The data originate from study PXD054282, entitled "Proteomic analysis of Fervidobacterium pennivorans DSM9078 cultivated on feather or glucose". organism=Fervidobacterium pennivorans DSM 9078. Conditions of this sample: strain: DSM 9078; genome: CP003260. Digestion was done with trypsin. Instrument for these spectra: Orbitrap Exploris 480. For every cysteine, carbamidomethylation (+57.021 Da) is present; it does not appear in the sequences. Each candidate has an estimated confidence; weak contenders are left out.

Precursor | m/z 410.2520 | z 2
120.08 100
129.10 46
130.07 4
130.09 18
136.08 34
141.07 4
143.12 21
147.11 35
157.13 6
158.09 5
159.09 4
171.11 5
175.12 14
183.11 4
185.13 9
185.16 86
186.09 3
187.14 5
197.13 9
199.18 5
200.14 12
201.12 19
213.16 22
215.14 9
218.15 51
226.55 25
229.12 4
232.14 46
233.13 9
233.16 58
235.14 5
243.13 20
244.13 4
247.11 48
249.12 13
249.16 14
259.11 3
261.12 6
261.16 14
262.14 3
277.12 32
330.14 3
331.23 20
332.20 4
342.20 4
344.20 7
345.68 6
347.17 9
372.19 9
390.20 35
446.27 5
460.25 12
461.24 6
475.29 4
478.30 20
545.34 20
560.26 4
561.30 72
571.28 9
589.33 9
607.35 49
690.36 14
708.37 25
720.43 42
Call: VLEFIAK
Reliability: very strong
Modifications: none | Chemical formula: C40H66N8O10 | Share of listed intensity explained: 48% | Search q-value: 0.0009 | Observed mass: 818.489 Da
Assignments: 120.08: immonium F, 129.10: y1-H2O, 130.09: y1-NH3, 147.11: y1, 185.16: a2, 200.14: y2-H2O, 201.12: y2-NH3, 213.16: b2, 218.15: y2, 331.23: y3, 332.20: internal FIA, 342.20: b3, 372.19: internal LEF-H2O, 390.20: internal LEF, 461.24: internal EFIA, 478.30: y4, 589.33: y5-H2O, 607.35: y5, 720.43: y6
Probable second peptide in the scan: LFTLDGR (2+, m/z 411.23): 175.12: y1, 232.14: y2, 261.16: b2, 347.17: y3, 460.25: y4, 475.29: b4, 561.30: y5, 708.37: y6